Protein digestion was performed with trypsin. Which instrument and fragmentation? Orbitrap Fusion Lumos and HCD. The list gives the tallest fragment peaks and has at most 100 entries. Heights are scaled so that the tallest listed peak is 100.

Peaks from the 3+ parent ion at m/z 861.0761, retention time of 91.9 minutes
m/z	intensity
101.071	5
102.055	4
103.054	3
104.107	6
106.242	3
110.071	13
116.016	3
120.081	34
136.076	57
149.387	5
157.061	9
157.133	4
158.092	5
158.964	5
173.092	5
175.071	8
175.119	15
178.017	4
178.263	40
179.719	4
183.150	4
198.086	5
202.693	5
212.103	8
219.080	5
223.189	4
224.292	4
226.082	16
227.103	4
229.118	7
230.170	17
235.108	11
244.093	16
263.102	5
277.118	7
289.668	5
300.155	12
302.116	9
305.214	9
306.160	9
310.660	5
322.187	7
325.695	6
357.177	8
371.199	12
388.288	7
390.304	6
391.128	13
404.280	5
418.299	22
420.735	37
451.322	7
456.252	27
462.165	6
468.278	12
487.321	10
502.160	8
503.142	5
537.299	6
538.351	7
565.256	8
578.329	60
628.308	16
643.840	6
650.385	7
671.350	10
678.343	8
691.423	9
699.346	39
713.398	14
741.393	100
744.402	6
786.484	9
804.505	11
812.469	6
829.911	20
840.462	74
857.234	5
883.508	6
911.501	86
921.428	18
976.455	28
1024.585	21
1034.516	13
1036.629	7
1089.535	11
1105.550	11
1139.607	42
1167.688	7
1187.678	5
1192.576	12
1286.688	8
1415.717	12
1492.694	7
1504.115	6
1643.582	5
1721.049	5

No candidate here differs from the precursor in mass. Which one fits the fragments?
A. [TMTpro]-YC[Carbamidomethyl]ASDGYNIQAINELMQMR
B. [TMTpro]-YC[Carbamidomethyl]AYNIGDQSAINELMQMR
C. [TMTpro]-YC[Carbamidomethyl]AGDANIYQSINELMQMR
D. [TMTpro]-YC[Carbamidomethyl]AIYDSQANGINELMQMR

Candidate B, [TMTpro]-YC[Carbamidomethyl]AYNIGDQSAINELMQMR. Matched ions (b and y): 10 for A, 14 for B, 9 for C and 9 for D.

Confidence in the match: 99%
Fragment assignments:
ion	m/z
y_1	175.119
y_2	306.160
y_4	565.256
y_5	678.343
y_7	921.428
y_8	1034.516
y_9	1105.550
y_10	1192.576
y_13	1492.694
b_1	468.278
b_2	628.308
b_3	699.346
b_5	976.455
b_6	1089.535
y_1-NH3	158.092
a_3	671.350
internal-INE	357.177
immonium Q	101.071
immonium E	102.055
immonium Y	136.076
intact tag	305.214